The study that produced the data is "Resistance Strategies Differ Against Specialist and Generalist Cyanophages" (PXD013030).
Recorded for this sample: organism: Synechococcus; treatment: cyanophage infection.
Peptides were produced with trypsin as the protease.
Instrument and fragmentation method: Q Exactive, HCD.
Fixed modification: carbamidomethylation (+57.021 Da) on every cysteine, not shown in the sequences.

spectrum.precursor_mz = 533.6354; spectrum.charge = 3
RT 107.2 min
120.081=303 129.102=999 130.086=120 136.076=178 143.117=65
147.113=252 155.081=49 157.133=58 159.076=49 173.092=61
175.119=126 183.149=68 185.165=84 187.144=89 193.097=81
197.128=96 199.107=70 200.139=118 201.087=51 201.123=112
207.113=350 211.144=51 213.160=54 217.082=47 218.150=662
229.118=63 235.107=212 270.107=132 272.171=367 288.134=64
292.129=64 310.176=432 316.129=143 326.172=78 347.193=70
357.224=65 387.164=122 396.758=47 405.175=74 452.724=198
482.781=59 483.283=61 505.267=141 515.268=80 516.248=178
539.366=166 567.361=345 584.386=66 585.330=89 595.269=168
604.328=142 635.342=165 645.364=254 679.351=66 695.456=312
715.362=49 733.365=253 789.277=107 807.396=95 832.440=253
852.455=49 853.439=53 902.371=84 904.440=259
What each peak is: y1 at 147.113; y2 at 310.176; y5 at 635.342; y8 at 904.440; y8^2 at 452.724; b3 at 357.224; b5 at 567.361; b6 at 695.456; b7^2 at 396.758; b9^2 at 482.781; b12^2 at 645.364; y1-H2O at 129.102; y1-NH3 at 130.086; a5 at 539.366; int. PGD at 270.107; int. DPI at 326.172; int. PGDPID at 595.269; Y immonium at 136.076; b9^2 13C at 483.283
Rank 1: RLSPIKPGDPIDYK [99%]
PTMs: none
Calculated mass: 1597.8828 Da
Mass error: +1.0 ppm
Intensity explained: 44%
Measured neutral mass: 1597.884 Da
Residues whose order the peaks leave open: R1-S3, P4-I5, G8-D9, P10-D12